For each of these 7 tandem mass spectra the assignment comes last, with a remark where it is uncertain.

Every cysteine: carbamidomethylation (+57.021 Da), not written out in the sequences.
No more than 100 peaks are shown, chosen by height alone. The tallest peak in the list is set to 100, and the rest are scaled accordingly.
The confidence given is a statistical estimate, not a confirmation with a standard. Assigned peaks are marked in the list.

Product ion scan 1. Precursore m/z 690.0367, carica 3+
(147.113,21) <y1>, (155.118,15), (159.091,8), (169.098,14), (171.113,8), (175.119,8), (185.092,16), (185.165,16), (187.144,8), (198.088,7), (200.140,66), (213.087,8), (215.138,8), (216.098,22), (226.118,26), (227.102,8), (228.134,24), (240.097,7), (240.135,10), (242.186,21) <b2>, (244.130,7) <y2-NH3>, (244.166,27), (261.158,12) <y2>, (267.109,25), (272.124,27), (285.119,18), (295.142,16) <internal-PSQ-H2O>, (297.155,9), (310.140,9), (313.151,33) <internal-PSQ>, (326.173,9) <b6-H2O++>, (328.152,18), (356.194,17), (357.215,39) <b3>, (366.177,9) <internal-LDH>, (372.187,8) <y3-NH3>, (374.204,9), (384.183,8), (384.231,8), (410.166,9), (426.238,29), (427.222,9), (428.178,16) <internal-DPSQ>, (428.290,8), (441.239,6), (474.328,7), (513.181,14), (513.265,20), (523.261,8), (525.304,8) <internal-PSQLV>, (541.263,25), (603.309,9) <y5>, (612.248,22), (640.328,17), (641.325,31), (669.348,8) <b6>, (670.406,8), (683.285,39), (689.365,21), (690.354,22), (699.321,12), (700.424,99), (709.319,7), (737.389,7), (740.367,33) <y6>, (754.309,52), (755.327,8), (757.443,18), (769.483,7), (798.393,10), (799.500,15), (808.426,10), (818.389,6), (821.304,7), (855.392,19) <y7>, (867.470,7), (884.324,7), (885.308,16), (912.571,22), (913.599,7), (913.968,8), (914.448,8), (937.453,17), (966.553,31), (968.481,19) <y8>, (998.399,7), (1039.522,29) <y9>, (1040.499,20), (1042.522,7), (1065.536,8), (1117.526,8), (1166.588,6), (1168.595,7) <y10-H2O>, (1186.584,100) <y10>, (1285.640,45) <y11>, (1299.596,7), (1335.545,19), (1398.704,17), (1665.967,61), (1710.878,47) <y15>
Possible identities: {"IKDPSQLVFALDHDVQNK at M+1": "90%"}
Chemical formula: C92H147N25O29 | Neutral mass: 2067.088 Da (M+1 peak)

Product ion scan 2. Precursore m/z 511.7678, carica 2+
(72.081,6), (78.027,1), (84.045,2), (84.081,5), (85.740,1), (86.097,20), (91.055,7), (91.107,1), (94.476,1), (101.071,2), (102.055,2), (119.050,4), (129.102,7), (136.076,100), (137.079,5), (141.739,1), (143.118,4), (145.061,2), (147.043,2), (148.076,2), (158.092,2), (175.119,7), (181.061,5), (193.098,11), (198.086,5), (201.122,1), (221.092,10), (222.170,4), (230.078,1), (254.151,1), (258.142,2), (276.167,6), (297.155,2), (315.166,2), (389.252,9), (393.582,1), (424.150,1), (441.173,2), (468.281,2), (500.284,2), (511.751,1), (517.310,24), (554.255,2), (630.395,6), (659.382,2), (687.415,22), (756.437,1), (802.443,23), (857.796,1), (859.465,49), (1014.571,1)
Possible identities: none found
Neutral mass: 1021.521 Da

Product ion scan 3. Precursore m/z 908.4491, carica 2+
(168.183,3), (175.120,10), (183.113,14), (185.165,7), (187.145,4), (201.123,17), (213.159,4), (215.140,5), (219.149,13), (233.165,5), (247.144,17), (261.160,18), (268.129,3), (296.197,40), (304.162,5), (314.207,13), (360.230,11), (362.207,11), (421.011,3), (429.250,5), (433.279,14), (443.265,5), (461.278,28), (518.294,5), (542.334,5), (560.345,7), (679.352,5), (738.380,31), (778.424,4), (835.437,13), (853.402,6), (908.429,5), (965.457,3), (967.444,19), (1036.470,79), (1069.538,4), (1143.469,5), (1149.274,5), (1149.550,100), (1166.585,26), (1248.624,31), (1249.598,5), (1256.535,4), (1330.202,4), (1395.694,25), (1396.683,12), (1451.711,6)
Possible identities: no peptide assigned
Neutral mass: 1814.884 Da

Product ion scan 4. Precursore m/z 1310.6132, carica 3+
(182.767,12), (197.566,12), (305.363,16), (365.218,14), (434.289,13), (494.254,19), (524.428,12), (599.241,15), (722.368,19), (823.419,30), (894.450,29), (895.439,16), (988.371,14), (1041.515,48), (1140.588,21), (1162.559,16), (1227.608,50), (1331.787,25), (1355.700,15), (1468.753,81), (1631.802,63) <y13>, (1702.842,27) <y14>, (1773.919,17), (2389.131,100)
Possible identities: {"NVGGWDMQVDGANVMNGPNGVNAVLEHMKEFSEQVR at M+1": "20%", "EAAGMLAM(ox)AEAYGKMADAFGGPAGLLQYMMIEKGTYR": "15%", "EAAGM(ox)LAMAEAYGKMADAFGGPAGLLQYMMIEKGTYR": "15%", "EAAGMLAMAEAYGKM(ox)ADAFGGPAGLLQYMMIEKGTYR": "5%"}
Neutral mass: 3928.818 Da (M+1 peak)

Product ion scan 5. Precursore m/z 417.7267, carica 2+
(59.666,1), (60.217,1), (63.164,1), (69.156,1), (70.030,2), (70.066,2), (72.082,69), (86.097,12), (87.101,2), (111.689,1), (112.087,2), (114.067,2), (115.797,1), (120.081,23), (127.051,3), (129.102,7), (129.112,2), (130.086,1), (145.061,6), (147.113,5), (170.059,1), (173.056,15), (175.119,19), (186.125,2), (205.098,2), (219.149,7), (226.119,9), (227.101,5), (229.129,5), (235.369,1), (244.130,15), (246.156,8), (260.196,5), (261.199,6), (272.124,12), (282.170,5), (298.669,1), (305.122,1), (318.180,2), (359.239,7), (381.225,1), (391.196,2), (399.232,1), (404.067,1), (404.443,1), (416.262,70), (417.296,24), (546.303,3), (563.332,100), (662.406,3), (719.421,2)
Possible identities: unidentified
Neutral mass: 833.439 Da

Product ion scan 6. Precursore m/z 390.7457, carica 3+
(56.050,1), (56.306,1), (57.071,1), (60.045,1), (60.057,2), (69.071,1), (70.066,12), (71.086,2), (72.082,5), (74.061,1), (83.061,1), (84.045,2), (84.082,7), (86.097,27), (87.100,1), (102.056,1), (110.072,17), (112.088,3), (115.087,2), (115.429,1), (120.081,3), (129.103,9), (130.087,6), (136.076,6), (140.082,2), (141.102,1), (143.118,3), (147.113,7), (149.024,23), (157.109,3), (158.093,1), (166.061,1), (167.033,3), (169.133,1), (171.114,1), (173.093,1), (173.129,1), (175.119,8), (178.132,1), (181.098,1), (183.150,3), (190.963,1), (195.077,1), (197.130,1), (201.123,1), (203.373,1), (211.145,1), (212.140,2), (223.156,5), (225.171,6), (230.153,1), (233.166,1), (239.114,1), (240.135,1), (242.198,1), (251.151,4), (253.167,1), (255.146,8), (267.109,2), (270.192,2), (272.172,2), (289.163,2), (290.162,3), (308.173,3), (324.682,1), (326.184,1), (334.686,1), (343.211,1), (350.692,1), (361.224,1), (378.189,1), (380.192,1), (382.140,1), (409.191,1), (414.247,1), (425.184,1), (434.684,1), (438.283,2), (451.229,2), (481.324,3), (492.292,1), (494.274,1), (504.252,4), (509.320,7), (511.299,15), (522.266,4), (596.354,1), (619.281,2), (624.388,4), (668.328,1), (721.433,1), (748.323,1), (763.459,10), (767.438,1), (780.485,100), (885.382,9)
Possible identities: no peptide assigned
Neutral mass: 1169.215 Da

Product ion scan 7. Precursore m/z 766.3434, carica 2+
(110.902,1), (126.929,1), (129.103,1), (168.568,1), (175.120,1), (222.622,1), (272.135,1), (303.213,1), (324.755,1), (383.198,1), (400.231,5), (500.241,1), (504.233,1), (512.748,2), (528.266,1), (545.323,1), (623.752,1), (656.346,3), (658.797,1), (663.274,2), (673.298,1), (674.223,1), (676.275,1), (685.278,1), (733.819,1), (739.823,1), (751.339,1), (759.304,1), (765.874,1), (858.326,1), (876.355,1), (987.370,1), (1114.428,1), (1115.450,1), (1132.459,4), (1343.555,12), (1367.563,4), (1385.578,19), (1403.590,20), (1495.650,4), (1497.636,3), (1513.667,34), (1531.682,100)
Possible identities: not identified
Neutral mass: 1530.672 Da

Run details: Organism: Verticillium dahliae JR2. Proteolysis: trypsin. Measured on Q Exactive HF. These are deconvoluted peaks, so an ion of higher charge, the precursor included, can appear at its 1+ m/z.